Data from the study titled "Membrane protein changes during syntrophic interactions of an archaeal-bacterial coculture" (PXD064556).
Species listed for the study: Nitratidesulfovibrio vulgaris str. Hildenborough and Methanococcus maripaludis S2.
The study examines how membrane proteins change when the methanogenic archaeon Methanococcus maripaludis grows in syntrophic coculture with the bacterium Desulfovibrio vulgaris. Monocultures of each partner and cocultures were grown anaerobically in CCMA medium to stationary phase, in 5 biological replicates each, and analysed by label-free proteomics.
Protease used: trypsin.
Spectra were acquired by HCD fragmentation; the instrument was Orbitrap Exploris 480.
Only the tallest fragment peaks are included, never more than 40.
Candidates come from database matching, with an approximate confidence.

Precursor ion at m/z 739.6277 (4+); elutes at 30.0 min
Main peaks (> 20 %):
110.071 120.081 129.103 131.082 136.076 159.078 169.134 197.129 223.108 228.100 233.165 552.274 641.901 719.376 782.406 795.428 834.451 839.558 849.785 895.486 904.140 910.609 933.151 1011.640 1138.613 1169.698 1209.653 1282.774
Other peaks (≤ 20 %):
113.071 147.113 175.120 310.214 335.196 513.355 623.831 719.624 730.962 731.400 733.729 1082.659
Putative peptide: GTSYYPQDRVLIESHAGSVIGNIYSTK (confidence 0.90)
Formula: C131H203N35O43 | Calculated mass: 2954.4774 Da | Mass error: +1.5 ppm | Matched intensity: 52% | Cleavages seen: 10 of 26 | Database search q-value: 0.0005 | Protein match: AMP phosphorylase (MMP0327, Q6M0E4) | Position in protein: 27-53 | Organism: Methanococcus maripaludis | Neutral mass: 2954.482 Da
Identified fragments: 147.11 y1, 335.20 y3, 782.41 y7, 895.49 y8, 1138.61 y11, 1209.65 y12, 795.43 y22^3, 849.79 y23^3, 904.14 y24^3, 933.15 y25^3, 159.08 b2, 129.10 y1-18, 228.10 b3-18, 131.08 a2, 110.07 immonium H, 136.08 immonium Y